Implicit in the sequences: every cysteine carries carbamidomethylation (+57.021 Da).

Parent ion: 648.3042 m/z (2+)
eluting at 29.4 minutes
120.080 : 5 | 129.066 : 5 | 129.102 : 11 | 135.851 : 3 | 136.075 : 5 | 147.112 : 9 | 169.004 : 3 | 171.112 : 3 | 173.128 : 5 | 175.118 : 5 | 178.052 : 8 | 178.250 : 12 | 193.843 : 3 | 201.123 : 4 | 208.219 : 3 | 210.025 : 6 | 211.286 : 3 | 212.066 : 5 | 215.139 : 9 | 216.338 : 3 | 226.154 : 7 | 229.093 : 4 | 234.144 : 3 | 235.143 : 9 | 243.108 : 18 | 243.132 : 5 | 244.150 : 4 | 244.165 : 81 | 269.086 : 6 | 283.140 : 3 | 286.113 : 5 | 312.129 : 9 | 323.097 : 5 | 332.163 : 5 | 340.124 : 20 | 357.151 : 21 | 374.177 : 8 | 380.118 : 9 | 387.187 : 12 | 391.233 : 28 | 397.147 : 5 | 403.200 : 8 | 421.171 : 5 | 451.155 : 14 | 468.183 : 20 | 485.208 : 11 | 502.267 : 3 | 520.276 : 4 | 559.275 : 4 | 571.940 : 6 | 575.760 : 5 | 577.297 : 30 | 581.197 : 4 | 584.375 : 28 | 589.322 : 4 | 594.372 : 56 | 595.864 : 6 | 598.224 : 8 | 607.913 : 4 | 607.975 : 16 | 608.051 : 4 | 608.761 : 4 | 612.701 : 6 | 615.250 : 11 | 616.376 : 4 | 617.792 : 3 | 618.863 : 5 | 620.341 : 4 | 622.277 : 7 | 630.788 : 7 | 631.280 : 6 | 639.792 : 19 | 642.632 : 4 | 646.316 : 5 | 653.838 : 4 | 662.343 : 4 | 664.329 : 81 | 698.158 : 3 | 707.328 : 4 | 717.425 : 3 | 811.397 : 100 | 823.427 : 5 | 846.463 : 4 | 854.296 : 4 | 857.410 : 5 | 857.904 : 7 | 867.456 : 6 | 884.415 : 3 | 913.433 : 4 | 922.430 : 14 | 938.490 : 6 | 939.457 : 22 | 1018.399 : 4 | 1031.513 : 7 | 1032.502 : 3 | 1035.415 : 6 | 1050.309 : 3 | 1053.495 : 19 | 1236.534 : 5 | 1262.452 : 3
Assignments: 120.080 -> imm(F), 129.066 -> b2, 129.102 -> y1-H2O, 147.112 -> y1, 226.154 -> y2-H2O, 229.093 -> internal NN, 243.108 -> b3, 244.165 -> y2, 286.113 -> internal GNN, 340.124 -> b4-NH3, 357.151 -> b4, 391.233 -> y3, 421.171 -> internal FSGE, 468.183 -> b5-NH3, 485.208 -> b5, 502.267 -> y4-H2O, 520.276 -> y4, 575.760 -> y10-NH3(2+), 577.297 -> y5, 615.250 -> b6-NH3, 639.792 -> precursor-NH3(2+), 646.316 -> y6-H2O, 664.329 -> y6, 811.397 -> y7, 922.430 -> y8-NH3, 939.457 -> y8, 1035.415 -> b10-NH3, 1053.495 -> y9
Likeliest peptide: AGNNQFSGEFPK (confidence 99%)
Mods: none | Calculated monoisotopic mass: 1294.5942 Da | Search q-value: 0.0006 | Precursor neutral mass: 1294.594 Da

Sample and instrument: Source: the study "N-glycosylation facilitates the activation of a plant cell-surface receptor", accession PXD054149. Sample organism: Arabidopsis thaliana. Conditions of this sample: material: seedlings, MIK2-HA gel band; genotype: 35S::MIK2-HA overexpression; time: 2 weeks; medium: 1/2 MS plates; extract: anti-HA immunoprecipitation, in-gel trypsin digest. Proteolysis was carried out with trypsin. The fragmentation method was HCD, and the measurements were made on Orbitrap Fusion Lumos.